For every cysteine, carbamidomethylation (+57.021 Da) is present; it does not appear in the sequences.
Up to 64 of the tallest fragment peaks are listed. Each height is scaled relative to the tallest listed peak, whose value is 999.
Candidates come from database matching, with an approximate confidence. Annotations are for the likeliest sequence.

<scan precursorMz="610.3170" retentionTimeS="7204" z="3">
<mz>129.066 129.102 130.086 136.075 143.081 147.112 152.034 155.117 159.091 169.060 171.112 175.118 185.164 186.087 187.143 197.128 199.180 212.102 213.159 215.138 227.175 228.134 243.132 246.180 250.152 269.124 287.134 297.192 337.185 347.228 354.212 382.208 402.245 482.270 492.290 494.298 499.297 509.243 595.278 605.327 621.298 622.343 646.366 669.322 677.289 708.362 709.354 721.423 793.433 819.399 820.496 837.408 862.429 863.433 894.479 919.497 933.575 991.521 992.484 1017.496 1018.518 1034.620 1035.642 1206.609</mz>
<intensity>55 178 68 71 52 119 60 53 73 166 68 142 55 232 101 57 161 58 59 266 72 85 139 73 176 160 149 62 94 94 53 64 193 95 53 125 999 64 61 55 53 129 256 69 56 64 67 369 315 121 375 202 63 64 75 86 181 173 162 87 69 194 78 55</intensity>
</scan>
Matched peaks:
int GL 171.112
y1 175.118
int PGG 212.102
a2 215.138
int GGL 228.134
b2 243.132
y5++ 250.152
y4 402.245
y5-NH3 482.270
y5 499.297
y6 646.366
b6 709.354
y7 793.433
b7-H2O 819.399
b7 837.408
y8 894.479
b9-H2O 1017.496
First choice: LEELHSQPTFFPGGLR via the M+1 peak
Reliability: 90%
Also possible: none
Formula: C84H126N22O24; Matched intensity: 40%; Backbone bonds with an ion: 9 of 15; Protein match: Beta-1,3-galactosyltransferase 5 (B3GALT5, Q9Y2C3); Observed mass: 1827.929 Da (M+1 peak)

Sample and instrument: organism=Homo sapiens. Conditions of this sample: material: colon mucosa biopsy; clinical group: rheumatoid arthritis, gastrointestinal healthy; method: label-free LC-MS/MS, Q Exactive Plus, positive DDA. For digestion, trypsin was used. Method used for fragmentation: HCD.